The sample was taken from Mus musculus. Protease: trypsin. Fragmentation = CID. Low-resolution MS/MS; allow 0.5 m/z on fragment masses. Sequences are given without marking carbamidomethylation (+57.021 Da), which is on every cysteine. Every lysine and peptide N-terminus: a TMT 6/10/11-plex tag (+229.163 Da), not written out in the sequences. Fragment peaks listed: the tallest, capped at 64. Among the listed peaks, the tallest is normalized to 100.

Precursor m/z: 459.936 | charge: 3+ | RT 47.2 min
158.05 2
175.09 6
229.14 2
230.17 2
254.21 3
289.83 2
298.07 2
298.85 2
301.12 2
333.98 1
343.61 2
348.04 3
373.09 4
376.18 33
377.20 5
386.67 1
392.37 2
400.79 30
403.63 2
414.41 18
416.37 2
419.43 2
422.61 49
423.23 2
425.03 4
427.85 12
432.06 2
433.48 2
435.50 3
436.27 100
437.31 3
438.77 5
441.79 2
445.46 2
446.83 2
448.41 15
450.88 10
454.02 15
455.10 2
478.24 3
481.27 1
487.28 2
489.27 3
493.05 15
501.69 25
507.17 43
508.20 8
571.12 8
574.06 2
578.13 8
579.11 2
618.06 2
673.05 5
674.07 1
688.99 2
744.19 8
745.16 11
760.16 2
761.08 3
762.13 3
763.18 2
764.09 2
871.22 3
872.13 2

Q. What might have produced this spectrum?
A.
- ITQNNAMK [confident, 99%]

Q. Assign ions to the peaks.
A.
m/z 254.21: y2++
m/z 376.18: y1
m/z 377.20: y1 isotope
m/z 400.79: b5++
m/z 436.27: b6++
m/z 454.02: parent-H2O+++
m/z 489.27: y2-H2O
m/z 493.05: b7-H2O++ or b7-NH3++
m/z 501.69: b7++
m/z 507.17: y2
m/z 508.20: y2 isotope
m/z 578.13: y3
m/z 579.11: y3 isotope

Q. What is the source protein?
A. U1 small nuclear ribonucleoprotein A (Snrpa, Q62189), residues 274 to 281.

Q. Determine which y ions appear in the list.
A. y1, y2 and y3.

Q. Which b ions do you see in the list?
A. b5, b6 and b7.

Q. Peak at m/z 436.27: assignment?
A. mz=436.27; ion=b6++; description=the first 6 residues (ITQNNA), charge 2+